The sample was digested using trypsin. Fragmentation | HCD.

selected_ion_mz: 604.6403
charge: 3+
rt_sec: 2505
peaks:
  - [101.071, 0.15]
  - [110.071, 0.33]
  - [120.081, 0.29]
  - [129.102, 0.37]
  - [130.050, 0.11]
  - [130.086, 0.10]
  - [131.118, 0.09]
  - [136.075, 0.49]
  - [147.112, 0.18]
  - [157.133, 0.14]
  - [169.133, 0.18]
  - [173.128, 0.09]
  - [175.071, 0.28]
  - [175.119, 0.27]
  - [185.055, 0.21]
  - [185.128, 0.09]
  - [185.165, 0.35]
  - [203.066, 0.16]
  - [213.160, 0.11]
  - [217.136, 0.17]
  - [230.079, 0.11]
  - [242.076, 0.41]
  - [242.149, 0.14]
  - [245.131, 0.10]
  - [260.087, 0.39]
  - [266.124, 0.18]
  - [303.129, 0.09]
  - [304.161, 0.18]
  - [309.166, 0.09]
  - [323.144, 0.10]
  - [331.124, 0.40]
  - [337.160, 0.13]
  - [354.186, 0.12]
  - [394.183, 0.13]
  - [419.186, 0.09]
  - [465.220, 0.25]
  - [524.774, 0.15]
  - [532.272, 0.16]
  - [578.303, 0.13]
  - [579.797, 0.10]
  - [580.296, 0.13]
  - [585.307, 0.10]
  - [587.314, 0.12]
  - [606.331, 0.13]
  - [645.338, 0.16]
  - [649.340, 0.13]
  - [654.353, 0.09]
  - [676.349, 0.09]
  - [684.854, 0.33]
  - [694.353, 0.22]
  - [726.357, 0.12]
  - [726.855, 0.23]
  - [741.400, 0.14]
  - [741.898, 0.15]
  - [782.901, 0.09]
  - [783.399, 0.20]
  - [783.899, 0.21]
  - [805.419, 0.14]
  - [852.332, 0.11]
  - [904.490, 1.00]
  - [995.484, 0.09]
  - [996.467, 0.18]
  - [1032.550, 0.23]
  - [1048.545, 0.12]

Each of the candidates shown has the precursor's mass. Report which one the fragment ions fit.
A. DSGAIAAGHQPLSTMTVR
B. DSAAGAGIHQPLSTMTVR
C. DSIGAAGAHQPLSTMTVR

Selected: A, DSGAIAAGHQPLSTMTVR.

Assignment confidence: firm
Ion assignments: 175.119 (y1); 304.161 (y5²⁺); 694.353 (y6); 904.490 (y8); 1032.550 (y9); 585.307 (y10²⁺); 649.340 (y12²⁺); 684.854 (y13²⁺); 741.400 (y14²⁺); 805.419 (y16²⁺); 203.066 (b2); 260.087 (b3); 331.124 (b4); 245.131 (y4-NH3²⁺); 676.349 (y6-H2O); 185.055 (b2-H2O); 242.076 (b3-H2O); 175.071 (a2); 303.129 (a4); 157.133 (int(AI-CO)); 185.128 (int(AI)); 242.149 (int(GAI)); 266.124 (int(HQ)); 323.144 (int(GHQ)); 337.160 (int(AAGH)); 394.183 (int(AGHQ)); 101.071 (imm Q); 110.071 (imm H); 741.898 (y14²⁺ M+1)